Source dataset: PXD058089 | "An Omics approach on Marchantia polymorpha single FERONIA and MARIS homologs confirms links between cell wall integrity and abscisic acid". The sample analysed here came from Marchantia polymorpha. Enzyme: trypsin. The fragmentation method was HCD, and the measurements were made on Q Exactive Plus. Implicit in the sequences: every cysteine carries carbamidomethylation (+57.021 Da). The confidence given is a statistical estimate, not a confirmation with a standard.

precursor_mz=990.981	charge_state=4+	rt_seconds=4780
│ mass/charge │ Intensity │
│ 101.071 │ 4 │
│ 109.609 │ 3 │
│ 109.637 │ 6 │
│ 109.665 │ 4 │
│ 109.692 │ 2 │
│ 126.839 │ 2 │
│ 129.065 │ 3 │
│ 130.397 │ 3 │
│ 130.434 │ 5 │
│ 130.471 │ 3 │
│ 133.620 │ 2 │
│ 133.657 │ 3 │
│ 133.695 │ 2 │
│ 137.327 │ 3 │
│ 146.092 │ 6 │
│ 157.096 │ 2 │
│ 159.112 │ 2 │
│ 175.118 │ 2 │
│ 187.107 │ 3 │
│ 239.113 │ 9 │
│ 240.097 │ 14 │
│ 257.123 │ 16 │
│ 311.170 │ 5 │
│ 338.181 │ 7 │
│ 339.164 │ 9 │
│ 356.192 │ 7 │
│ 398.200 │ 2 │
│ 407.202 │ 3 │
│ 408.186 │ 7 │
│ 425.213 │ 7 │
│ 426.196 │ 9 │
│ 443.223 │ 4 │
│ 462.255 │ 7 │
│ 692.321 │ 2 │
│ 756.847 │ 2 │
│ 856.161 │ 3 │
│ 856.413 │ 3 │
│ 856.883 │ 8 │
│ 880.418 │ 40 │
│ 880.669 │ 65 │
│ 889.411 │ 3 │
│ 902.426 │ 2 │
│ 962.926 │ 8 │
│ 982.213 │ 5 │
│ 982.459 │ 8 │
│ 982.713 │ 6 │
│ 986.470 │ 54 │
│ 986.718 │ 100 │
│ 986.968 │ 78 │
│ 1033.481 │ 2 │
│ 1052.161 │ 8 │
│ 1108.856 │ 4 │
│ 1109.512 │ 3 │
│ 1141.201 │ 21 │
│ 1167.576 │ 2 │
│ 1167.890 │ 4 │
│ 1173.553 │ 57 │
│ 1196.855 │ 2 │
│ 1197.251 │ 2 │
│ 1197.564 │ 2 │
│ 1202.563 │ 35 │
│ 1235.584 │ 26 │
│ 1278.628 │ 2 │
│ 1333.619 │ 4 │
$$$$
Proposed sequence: QQVSPPGLGQFRPPPSTYVPDAEESEEDRISYQTR (very likely, 90%)
Molecular formula: C172H262N48O60
Calculated monoisotopic mass: 3959.8926 Da
Explained intensity: 70%
Bonds covered: 14 of 34
Taxon: Marchantia polymorpha
Precursor neutral mass: 3959.895 Da
Residues whose order the peaks leave open: G7-L8, G9-R12, P13-V19, P20-D21, A22-E23, S25-E26, E27-D28, R29-T34
Peaks accounted for:
- y(1), 175.118
- y(7)++, 462.255
- y(9), 1167.576
- y(11)++, 692.321
- y(12)++, 756.847
- y(14)++, 856.883
- y(16)++, 962.926
- y(23)++, 1333.619
- y(23)+++, 889.411
- y(27)+++, 1052.161
- y(29)+++, 1108.856
- y(30)+++, 1141.201
- y(31)+++, 1173.553
- y(32)+++, 1202.563
- y(33)+++, 1235.584
- b(2), 257.123
- b(3), 356.192
- b(4), 443.223
- b(2)-H2O, 239.113
- b(2)-NH3, 240.097
- b(3)-H2O, 338.181
- b(3)-NH3, 339.164
- b(4)-H2O, 425.213
- b(4)-NH3, 426.196
- a(1), 101.071
- precursor-H2O++++, 986.470
- precursor-NH3++++, 986.718
- internal-VS-CO, 159.112
- internal-VS, 187.107
- precursor-NH3++++ M+1, 986.968